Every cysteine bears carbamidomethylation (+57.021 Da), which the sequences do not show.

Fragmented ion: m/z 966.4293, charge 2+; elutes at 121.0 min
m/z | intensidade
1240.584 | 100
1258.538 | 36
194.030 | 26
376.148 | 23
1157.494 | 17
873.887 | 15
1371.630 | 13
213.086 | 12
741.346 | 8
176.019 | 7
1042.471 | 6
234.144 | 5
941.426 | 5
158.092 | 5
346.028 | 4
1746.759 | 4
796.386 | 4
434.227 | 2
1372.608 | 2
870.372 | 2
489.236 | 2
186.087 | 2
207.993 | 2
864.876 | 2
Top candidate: NAPDYLTDTAESGYAESK [confident, 99%]
Monoisotopic mass: 1930.8432 Da; Bonds covered: 10 of 17; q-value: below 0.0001; Source protein: Guanine deaminase (guaD, Q88F18); Protein positions: 169-186; Taxon: Pseudomonas putida; Stretches of unproven order: N1-A2, P3-Y5, S12-Y14, A15-E16, S17-K18
Fragment matches:
ion	m/z
y12	1258.538
int PDY	376.148
y11	1157.494
y16(2+)	873.887
y13	1371.630
y7	741.346
y10	1042.471
y2	234.144
y9	941.426
a2	158.092
y16	1746.759
y4	434.227
y8	870.372
int PDYL	489.236
b2	186.087
y16-18(2+)	864.876

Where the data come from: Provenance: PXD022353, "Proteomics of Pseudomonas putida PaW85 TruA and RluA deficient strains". This sample is of Pseudomonas putida KT2440 origin. Sample details: strain: PaW85 (KT2440 isogenic); material: whole cells; genotype: wild type; medium: M9 glucose + casamino acids; time: mid-log phase. Digestion of the proteins employed trypsin. Data were collected on LTQ Orbitrap XL.